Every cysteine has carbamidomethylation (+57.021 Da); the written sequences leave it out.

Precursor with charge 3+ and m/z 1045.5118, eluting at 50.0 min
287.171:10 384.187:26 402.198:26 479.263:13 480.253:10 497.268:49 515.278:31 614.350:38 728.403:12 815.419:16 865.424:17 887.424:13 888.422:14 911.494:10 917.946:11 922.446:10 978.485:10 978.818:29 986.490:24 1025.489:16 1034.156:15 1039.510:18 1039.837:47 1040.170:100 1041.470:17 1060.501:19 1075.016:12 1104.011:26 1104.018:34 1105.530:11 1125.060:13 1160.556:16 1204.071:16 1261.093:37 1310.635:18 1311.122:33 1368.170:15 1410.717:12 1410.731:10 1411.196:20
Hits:
* NSLSLVNSISFEDGNEKTNVVFNYTNTK	strong
PTMs: none
Calculated mass: 3133.5204 Da
Matched intensity: 77%
Bonds covered: 13 of 27
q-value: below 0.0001
Annotation: a3 (287.171) | b4-H2O (384.187) | b4 (402.198) | b5-H2O (497.268) | b5 (515.278) | b6 (614.350) | b7 (728.403) | b8 (815.419) | y7 (887.424) | y7 M+1 (888.422) | b9-NH3 (911.494) | b17(2+) (917.946) | y16(2+) (922.446) | y26(3+) (978.485) | y26(3+) M+1 (978.818) | y8 (986.490) | b19(2+) (1025.489) | precursor-H2O(3+) (1039.510) | precursor-NH3(3+) (1039.837) | precursor-NH3(3+) M+1 (1040.170) | y18(2+) (1060.501) | b20(2+) (1075.016) | y19(2+) (1104.018) | y20(2+) (1160.556) | y21(2+) (1204.071) | y22(2+) (1261.093) | y23(2+) (1310.635) | y12-H2O (1410.731)

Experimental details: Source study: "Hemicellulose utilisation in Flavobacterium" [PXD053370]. Biological source: Flavobacterium sp. F52. Whole-cell proteomics of Flavobacterium strains grown on xyloglucan versus glucose as sole carbon source to identify the machinery for xyloglucan utilisation. Triplicate cultures were compared by label-free quantification, revealing an induced polysaccharide utilisation locus (XyGUL). Conditions of this sample: strain: DSM2064 (UW101); material: whole cells; medium: minimal A medium with glucose. The enzyme used for digestion was trypsin. Spectrometer: Orbitrap Fusion.